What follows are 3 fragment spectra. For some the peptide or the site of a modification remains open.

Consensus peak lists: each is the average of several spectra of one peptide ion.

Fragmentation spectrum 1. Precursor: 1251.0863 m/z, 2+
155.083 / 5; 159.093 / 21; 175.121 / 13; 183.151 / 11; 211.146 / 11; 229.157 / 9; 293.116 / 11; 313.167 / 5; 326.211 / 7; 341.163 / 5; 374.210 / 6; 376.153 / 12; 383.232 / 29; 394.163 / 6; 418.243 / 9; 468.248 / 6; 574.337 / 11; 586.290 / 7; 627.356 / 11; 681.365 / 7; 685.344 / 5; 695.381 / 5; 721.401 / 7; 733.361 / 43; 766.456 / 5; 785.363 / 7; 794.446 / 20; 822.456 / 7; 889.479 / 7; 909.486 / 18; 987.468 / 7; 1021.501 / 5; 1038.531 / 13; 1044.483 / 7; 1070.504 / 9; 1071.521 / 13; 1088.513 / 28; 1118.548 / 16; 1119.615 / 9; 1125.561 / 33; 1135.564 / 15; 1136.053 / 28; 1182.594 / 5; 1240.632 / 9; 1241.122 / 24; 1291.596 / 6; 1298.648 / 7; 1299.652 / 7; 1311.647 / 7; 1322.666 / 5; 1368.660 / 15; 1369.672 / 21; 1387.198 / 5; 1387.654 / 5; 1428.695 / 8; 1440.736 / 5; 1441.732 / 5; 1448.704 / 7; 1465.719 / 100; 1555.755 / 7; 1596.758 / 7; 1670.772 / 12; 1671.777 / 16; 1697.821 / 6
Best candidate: GVEP[+15.9949]IYETMPGWSESTFGVKDR
Probability: 0.60
Runners-up: GVEPIYETM[+15.9949]PGWSESTFGVKDR, 0.40
Ion assignments (top candidate): 175.121 y1; 418.243 y3; 574.337 y5; 721.401 y6; 822.456 y7; 909.486 y8; 1038.531 y9; 1125.561 y10; 1311.647 y11; 1368.660 y12; 1465.719 y13; 733.361 y13²⁺; 1596.758 y14; 1697.821 y15; 1021.501 y9-NH3; 1448.704 y13-NH3; 155.083 internal-PG; 293.116 internal-YE; 341.163 internal-PGW; 376.153 internal-YET-H2O; 394.163 internal-YET; 159.093 imm(W); 1369.672 y12+i

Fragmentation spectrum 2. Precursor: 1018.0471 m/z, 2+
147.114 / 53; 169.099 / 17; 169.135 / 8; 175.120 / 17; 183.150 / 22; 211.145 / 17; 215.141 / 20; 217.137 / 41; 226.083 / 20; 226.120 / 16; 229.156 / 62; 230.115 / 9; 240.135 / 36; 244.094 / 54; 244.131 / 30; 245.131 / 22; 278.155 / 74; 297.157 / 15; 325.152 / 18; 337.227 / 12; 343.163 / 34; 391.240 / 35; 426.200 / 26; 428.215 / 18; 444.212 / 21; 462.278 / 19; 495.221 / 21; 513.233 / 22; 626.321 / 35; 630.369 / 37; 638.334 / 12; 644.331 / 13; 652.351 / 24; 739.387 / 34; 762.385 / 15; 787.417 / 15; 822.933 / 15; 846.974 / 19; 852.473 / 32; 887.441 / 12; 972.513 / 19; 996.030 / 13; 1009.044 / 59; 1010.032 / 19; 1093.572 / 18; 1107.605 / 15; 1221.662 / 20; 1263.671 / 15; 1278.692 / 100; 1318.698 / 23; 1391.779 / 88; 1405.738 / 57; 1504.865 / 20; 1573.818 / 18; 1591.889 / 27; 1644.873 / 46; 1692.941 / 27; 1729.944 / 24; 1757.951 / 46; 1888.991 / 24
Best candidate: ENVTSIIGNGVVLSPAALMK with a sodium ion in place of a proton (+21.982 Da); the site is not settled
Probability: 0.99
Ion assignments: 169.099 y1; 652.351 y6; 739.387 y7; 852.473 y8; 1221.662 y12; 1278.692 y13; 1391.779 y14; 1504.865 y15; 1591.889 y16; 1692.941 y17; 846.974 y17²⁺; 244.094 b2; 343.163 b3; 444.212 b4; 644.331 b6; 226.083 b2-H2O; 325.152 b3-H2O; 426.200 b4-H2O; 513.233 b5-H2O; 626.321 b6-H2O; 1009.044 precursor-H2O²⁺; 217.137 internal-LM-CO; 240.135 internal-PAA; 245.131 internal-LM

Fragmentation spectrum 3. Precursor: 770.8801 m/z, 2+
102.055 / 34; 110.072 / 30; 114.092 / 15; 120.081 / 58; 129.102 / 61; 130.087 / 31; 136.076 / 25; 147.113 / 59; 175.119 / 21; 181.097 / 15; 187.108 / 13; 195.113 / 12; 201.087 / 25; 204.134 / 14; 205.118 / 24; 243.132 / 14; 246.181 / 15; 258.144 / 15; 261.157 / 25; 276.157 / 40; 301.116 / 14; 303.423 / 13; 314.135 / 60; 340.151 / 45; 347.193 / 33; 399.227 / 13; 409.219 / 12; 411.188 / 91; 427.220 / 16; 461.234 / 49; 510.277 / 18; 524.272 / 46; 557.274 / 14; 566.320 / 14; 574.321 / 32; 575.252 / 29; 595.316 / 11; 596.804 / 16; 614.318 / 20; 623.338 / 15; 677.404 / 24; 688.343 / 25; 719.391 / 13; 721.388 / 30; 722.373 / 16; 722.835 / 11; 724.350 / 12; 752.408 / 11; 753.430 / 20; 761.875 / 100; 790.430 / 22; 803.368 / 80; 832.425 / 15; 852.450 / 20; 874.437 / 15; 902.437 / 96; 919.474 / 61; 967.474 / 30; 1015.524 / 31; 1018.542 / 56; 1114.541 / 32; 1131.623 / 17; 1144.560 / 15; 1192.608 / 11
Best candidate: [+42.0106]-VGDLFDKETFAEK
Probability: 0.99
Ion assignments: 147.113 y1; 276.157 y2; 347.193 y3; 595.316 y5; 724.350 y6; 852.450 y7; 967.474 y8; 1114.541 y9; 614.318 y10²⁺; 314.135 b3; 427.220 b4; 129.102 y1-H2O; 130.087 y1-NH3; 258.144 y2-H2O; 181.097 b2-H2O; 114.092 a1; 399.227 a4; 761.875 precursor-H2O²⁺; 102.055 imm(E); 120.081 imm(F)

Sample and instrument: The sample analysed here came from Escherichia coli. Ions fragmented via HCD.